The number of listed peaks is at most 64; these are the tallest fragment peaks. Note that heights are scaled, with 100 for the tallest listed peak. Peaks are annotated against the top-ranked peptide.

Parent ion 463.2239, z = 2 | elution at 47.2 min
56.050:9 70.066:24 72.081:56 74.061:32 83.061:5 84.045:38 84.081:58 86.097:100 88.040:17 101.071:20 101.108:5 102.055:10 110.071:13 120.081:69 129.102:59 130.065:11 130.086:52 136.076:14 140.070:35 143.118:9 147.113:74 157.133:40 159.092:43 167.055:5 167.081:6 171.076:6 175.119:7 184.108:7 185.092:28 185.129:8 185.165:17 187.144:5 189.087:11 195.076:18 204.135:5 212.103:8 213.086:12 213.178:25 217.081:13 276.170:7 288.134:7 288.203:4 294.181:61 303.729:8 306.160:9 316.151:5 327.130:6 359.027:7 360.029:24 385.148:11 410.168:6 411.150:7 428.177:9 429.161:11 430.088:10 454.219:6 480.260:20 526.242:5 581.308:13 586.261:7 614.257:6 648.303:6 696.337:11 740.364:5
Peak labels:
* 147.113 = y1 +K
* 294.181 = y2 +F
* 480.260 = y3 +W
* 581.308 = y4 +T
* 696.337 = y5 +D
* 129.102 = y1-H2O
* 130.086 = y1-NH3
* 276.170 = y2-H2O
* 212.103 = b2-H2O
* 213.086 = b2-NH3
* 327.130 = b3-H2O
* 428.177 = b4-H2O
* 429.161 = b4-NH3
* 614.257 = b5-H2O
* 101.071 = a1
* 454.219 = prec-H2O++
* 74.061 = imm(T)
* 84.045 = imm(Q-NH3)
* 84.081 = imm(K-NH3)
* 88.040 = imm(D)
* 101.108 = imm(K)
* 120.081 = imm(F)
* 159.092 = imm(W)
Peptide: QTDTWFK [99%]
Modifications: none; Calculated mass: 924.4341 Da; Precursor error: -1.0 ppm; Intensity explained: 51%; Bond coverage: 5 of 6; Stretches of unproven order: Q1-T2

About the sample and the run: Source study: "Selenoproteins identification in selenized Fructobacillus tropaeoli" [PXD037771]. The material is from Fructobacillus tropaeoli. The sample: strain: CRL 2034; material: cell-free extract; medium: MRSf; time: 24 h growth; extract: size-exclusion chromatography selenium peak fraction, trypsin digest. Digestion enzyme: trypsin. Measured on Q Exactive HF (HCD).